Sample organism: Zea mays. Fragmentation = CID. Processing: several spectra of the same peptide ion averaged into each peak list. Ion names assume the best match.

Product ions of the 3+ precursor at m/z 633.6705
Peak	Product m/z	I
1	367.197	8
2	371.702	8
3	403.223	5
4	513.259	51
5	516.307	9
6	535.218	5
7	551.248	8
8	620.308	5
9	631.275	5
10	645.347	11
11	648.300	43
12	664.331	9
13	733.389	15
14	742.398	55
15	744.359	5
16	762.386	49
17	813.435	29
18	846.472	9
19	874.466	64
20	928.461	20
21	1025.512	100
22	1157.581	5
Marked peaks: y3 = 403.223, y4 = 516.307, y5 = 645.347, y6 = 742.398, y6++ = 371.702, y7 = 813.435, y8 = 928.461, y9 = 1025.512, y9++ = 513.259, b6 = 648.300, b8 = 874.466, b11 = 1157.581, b6-NH3 = 631.275, b7-NH3 = 744.359, a6 = 620.308, a8 = 846.472, PHGDQ internal = 535.218
First choice: LPHGDQLIPDAPELVER (0.99)
Modifications: none | Formula: C84H135N23O27 | Monoisotopic mass: 1897.9898 Da | Cleavages seen: 8 of 16 | Residues the ladder does not order: L1-Q6, V15-R17